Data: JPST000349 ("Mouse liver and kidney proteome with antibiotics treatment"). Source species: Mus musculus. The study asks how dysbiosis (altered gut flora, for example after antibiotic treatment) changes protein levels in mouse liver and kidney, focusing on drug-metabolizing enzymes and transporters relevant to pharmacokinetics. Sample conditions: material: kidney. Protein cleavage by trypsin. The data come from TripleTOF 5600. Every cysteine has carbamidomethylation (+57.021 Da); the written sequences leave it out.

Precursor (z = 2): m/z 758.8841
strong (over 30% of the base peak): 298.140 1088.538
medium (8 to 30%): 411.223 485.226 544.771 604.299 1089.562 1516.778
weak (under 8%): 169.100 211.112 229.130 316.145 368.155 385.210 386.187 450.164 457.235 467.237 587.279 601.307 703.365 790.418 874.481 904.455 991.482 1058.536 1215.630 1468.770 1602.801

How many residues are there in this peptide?
15 residues.

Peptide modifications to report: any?
Yes, it carries acetylation on the N-terminus.

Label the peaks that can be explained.
604.299 [y6]; 703.365 [y7 +V]; 790.418 [y8 +S]; 904.455 [y9 +N]; 991.482 [y10 +S]; 1088.538 [y11 +P]; 544.771 [y11++]; 601.307 [y12++ +I]; 316.145 [b3 +(ac)-SVS]; 587.279 [y6-NH3]; 211.112 [b2-H2O]; 298.140 [b3-H2O]; 411.223 [b4-H2O]; 385.210 [internal-SIPS]

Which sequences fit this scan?
1. (ac)-SVSIPSNSVPSSASR (prob. 99%)

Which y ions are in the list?
y6, y7, y8, y9, y10, y11 and y12.

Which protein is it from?
Solute carrier family 12 member 1 (Slc12a1, P55014), residues 2 to 16.

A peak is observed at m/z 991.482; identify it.
m/z 991.482 represents y10, namely the last 10 residues (SNSVPSSASR), charge 1+.